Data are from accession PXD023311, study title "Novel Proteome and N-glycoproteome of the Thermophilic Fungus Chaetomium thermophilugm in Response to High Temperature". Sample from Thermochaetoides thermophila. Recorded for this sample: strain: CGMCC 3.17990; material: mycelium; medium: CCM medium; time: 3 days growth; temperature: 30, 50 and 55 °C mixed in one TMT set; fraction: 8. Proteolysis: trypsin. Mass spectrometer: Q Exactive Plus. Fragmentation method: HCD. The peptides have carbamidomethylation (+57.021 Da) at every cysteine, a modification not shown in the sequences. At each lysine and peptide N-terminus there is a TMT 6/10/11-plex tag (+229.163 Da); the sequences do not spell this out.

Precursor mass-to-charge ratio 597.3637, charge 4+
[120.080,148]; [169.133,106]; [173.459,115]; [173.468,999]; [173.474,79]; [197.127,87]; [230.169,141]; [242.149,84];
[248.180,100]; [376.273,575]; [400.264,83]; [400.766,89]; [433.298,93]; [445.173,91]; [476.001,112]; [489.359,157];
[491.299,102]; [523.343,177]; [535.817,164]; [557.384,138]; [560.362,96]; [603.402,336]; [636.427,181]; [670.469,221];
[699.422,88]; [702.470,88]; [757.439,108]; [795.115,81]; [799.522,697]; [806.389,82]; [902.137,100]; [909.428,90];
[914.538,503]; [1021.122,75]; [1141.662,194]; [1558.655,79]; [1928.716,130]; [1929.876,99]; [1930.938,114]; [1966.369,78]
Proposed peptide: LLTLEDVGAIFSVPVNLK, confident
Chemical formula: C106[13C]8H190N22[15N]2O30 | Monoisotopic mass: 2385.4289 Da | Intensity explained: 40% | Stretches of unproven order: L1-T3, E5-D6, V7-A9, I10-V13
Matched peaks: 376.273: y1, 489.359: y2, 603.402: y3, 702.470: y4, 400.264: y5^2, 557.384: b3, 670.469: b4, 914.538: b6, 1141.662: b9, 169.133: VP-28 internal, 197.127: VP internal, 242.149: GAI internal, 120.080: imm(F), 230.169: tag ion